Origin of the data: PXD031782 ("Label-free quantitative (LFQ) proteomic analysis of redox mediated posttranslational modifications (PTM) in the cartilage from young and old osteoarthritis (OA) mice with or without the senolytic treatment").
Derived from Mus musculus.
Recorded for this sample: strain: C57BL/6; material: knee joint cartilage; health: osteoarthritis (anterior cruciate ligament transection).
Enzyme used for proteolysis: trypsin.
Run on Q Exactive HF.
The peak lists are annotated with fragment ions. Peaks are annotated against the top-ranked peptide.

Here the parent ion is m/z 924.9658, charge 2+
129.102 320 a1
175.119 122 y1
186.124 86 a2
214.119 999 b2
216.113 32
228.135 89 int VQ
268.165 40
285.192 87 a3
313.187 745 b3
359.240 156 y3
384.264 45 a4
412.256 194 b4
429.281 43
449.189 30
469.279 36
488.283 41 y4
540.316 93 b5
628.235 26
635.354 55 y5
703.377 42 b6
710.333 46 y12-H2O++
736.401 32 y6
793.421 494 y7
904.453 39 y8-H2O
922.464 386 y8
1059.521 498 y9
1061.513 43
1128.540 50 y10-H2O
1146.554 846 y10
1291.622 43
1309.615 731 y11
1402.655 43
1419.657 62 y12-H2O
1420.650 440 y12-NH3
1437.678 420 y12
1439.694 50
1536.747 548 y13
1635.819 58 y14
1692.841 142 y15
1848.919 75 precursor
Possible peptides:
* [+57.0215]-VGVVQYSHEGTFEAIR (strong, 90%)
PTMs: carbamidomethylation on the N-terminus | Elemental formula: C82H125N23O26 | Precursor mass error: +0.2 ppm | Matched intensity: 95% | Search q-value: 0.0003 | Observed mass: 1847.917 Da | Stretches of unproven order: A14-I15